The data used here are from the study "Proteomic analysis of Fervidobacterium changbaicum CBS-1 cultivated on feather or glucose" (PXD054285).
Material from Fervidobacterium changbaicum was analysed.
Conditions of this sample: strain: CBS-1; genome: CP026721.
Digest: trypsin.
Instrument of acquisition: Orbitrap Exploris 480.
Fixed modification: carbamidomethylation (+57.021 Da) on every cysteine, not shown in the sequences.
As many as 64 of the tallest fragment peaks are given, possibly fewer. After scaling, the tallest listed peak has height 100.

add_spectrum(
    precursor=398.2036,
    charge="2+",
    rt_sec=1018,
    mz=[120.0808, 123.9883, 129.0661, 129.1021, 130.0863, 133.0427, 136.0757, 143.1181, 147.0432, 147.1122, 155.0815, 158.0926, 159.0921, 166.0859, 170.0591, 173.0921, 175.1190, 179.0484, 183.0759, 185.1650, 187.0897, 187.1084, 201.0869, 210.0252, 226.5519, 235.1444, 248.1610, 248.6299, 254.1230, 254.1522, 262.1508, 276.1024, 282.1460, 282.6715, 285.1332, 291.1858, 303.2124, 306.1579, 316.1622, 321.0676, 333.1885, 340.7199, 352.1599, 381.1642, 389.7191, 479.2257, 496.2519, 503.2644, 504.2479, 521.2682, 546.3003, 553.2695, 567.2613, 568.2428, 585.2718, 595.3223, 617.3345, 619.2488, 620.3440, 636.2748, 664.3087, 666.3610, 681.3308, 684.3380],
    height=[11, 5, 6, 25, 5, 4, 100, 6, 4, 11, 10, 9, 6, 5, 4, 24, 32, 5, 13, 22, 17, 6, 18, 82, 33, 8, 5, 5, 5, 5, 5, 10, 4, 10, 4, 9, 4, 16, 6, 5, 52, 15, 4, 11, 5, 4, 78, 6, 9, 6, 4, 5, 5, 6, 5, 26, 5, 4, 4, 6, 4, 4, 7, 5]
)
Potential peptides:
#1 EAVYGTR (confidence 0.98)
Elemental formula: C34H54N10O12; Monoisotopic mass: 794.3923 Da; Mass error: +0.5 ppm; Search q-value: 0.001; Protein's organism: Fervidobacterium changbaicum; Residues the ladder does not order: G5-T6
Peak identities: 136.0757 imm Y | 158.0926 y1-NH3 | 173.0921 a2 | 175.1190 y1 | 183.0759 b2-H2O | 201.0869 b2 | 248.6299 y4^2+ | 282.1460 b3-H2O | 316.1622 y3-NH3 | 333.1885 y3 | 479.2257 y4-NH3 | 496.2519 y4 | 595.3223 y5 | 666.3610 y6